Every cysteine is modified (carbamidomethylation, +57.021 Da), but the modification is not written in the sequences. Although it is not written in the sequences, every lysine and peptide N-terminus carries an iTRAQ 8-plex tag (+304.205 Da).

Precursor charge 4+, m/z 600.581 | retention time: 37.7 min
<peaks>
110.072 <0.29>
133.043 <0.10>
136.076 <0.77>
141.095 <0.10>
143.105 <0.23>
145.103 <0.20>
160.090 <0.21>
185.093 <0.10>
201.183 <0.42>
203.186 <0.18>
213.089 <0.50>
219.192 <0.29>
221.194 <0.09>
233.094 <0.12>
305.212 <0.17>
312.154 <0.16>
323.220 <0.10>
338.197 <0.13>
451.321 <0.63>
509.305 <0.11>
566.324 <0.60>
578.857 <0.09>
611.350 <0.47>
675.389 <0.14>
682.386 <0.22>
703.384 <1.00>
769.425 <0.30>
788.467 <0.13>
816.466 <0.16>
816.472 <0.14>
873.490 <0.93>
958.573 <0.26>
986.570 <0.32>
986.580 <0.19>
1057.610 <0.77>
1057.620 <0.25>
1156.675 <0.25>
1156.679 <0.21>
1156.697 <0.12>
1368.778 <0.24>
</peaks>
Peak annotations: 451.321 y1 +K | 611.350 y2 +C | 682.386 y3 +A | 769.425 y4 +S | 509.305 b2 +GF | 566.324 b3 +G | 703.384 b4 +H | 816.466 b5 +I | 873.490 b6 +G | 986.570 b7 +I | 1057.610 b8 +A | 1156.679 b9 +V | 675.389 a4 | 958.573 a7 | 185.093 int. PD-CO | 213.089 int. PD | 312.154 int. VPD | 110.072 H immonium | 133.043 C(cam) immonium | 136.076 Y immonium | 305.212 cleaved tag
Call: GFGHIGIAVPDVYSACK
Estimated probability: 0.99
Mods: only the fixed ones
Molecular formula: C95[13C]14H171N27[15N]2O29S
Source protein: Lactoylglutathione lyase (Glo1, Q9CPU0)
Residues: 124-140
Protein's organism: Mus musculus
Residues the ladder does not order: G1-F2, P10-Y13

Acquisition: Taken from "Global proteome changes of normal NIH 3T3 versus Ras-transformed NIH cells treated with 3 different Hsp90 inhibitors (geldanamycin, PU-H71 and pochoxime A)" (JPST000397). Sample source (organism): Mus musculus. Conditions of this sample: material: cultured fibroblast cells; time: 24 h treatment; medium: DMEM with 10% fetal bovine serum; mixed in run: normal NIH-3T3 and Ras-transformed NIH-3T3 cells treated with vehicle (DMSO), geldanamycin, PU-H71 or pochoxime A. Digested with trypsin. Instrument used: TripleTOF 5600.